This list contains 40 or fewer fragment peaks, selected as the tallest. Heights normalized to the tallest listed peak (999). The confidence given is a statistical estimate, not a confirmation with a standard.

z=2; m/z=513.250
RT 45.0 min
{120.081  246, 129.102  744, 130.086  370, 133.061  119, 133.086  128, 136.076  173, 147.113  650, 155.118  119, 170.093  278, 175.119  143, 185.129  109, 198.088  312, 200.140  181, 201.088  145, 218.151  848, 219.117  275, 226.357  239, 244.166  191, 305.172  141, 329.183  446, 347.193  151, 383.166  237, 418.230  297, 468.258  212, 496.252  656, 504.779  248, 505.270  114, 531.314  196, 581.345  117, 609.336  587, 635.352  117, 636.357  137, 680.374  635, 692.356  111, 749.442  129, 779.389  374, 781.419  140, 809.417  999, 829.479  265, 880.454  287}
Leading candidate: M[Oxidation]VSWMISR - 90%
PTMs: oxidation on M1; Chemical formula: C44H72N12O12S2; Explained intensity: 8%; Backbone bonds with an ion: 3 of 7; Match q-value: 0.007; Species: Homo sapiens; Neutral mass: 1024.485 Da
Matched peaks: [(175.12, "y1"), (219.12, "a2"), (692.36, "y5"), (779.39, "y6")]

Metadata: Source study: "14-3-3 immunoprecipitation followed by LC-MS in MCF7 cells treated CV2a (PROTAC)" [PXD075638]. The biological source of the sample is Homo sapiens. The study tests whether a molecular glue-based PROTAC (CV2a), linking a 14-3-3/ERα stabilizer to a VHL ligand, stabilizes the 14-3-3/ERα complex in cells. MCF7 cells were treated with vehicle (DMSO) or 10 µM CV2a for 6 or 24 h, and endogenous 14-3-3 was immunoprecipitated and its interactors were profiled by label-free LC-MS/MS. The sample: strain: MCF7; material: cells; extract: pan-14-3-3 immunoprecipitation. Peptides were generated by digestion with trypsin. Instrument and fragmentation method: Orbitrap Exploris 480, HCD.